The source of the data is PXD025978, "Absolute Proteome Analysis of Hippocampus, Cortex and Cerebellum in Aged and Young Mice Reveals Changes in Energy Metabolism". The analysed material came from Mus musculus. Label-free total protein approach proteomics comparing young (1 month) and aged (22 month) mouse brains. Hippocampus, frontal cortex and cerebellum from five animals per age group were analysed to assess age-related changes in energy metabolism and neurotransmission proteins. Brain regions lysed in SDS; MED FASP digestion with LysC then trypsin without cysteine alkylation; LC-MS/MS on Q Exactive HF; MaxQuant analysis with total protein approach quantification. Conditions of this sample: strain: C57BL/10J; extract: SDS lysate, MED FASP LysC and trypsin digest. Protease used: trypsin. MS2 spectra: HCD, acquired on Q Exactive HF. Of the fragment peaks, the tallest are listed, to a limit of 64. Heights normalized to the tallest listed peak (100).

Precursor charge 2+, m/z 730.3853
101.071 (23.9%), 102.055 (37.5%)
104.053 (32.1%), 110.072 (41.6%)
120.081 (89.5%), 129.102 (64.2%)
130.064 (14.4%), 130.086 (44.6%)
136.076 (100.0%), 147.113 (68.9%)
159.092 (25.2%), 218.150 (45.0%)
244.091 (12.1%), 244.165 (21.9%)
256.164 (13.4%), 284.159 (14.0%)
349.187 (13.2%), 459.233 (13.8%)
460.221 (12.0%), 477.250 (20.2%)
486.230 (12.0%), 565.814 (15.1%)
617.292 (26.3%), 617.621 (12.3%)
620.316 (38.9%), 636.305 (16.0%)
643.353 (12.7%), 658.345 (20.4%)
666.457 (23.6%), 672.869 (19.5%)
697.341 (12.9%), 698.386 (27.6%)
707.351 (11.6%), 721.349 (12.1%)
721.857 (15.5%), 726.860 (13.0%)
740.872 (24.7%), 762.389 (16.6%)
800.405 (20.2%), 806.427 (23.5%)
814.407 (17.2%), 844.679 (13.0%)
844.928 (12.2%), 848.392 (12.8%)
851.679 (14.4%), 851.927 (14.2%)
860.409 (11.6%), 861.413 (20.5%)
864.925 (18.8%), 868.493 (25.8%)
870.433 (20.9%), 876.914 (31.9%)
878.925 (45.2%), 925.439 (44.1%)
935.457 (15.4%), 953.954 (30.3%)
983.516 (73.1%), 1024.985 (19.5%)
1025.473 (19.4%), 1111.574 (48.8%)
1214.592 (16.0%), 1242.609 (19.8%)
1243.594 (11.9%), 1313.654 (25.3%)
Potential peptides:
1) DVDRIVGLDQMAK (0.99)
Modifications: none | Molecular formula: C61H106N18O21S | Precursor mass error: +4.1 ppm | Intensity explained: 37% | Bond coverage: 9 of 12 | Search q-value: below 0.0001 | Protein match: Myosin-11 (Myh11, O08638) | Location: 621-633 | Taxon: Mus musculus | Precursor neutral mass: 1458.756 Da
Identified fragments: Imm-Q = 101.071; Imm-M = 104.053; y1-H2O = 129.102; y1-NH3 = 130.086; y1 = 147.113; y2 = 218.150; y3 = 349.187; y4-NH3 = 460.221; y4 = 477.250; b4 = 486.230; y10(2+) = 565.814; y12(2+) = 672.869; b6 = 698.386; y7 = 762.389; b8 = 868.493; b9 = 983.516; b10 = 1111.574; b11 = 1242.609; b12 = 1313.654